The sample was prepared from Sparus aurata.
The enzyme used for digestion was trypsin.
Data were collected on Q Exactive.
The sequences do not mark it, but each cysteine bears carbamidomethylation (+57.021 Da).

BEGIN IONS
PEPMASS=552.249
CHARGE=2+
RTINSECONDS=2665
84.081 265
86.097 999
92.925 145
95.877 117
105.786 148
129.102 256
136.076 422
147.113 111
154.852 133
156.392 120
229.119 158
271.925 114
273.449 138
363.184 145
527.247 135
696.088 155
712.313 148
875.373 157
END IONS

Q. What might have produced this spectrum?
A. LDYGEYTDK, 99%

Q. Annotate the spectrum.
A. imm K-NH3 (84.081), imm L/I (86.097), y1-H2O (129.102), imm Y (136.076), y1 (147.113), b2 (229.119), y3 (363.184), y6 (712.313), y7 (875.373)

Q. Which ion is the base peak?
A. The peak at m/z 86.097 is the ion imm L/I, which here means the immonium ion of leucine or isoleucine.

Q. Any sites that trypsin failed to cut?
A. Missed cleavages: none.

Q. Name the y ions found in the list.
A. y1, y3, y6 and y7.